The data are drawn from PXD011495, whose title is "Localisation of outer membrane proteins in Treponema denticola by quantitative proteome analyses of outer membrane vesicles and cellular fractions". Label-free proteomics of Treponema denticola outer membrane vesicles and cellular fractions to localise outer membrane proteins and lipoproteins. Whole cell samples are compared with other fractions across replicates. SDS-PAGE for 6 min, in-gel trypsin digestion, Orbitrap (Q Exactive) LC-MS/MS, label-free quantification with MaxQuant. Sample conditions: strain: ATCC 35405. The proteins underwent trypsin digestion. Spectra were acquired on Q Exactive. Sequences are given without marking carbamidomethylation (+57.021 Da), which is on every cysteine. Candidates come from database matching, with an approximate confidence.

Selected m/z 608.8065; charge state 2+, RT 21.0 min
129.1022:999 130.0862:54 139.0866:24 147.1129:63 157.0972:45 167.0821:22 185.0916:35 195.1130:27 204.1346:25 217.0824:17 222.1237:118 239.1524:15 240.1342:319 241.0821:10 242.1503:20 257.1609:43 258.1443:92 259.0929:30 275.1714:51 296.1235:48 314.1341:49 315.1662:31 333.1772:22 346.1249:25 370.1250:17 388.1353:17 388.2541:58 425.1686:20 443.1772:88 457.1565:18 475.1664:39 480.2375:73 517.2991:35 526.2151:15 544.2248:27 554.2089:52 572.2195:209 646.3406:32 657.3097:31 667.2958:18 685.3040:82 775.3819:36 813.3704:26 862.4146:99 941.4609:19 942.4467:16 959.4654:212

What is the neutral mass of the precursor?
A neutral mass of 1215.598 Da follows from (m/z − 1.00728) × 2.

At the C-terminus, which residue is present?
The residue is lysine (K).

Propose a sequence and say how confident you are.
{"EKPSEEEIQK": "99%"}

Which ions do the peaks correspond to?
129.1022: y_1-H2O, 240.1342: b_2-H2O, 959.4654: y_8, 572.2195: int. PSEEE, 862.4146: y_7, 258.1443: b_2, 443.1772: int. PSEE, 685.3040: int. PSEEEI, 480.2375: y_8 2+, 147.1129: y_1, 388.2541: y_3, 130.0862: y_1-NH3, 275.1714: y_2, 314.1341: int. PSE, 296.1235: int. PSE-H2O, 257.1609: y_2-H2O, 475.1664: int. SEEE, 775.3819: y_6, 517.2991: y_4, 646.3406: y_5, 346.1249: int. SEE, 941.4609: y_8-H2O, 370.1250: int. EEE-H2O, 388.1353: int. EEE, 942.4467: b_8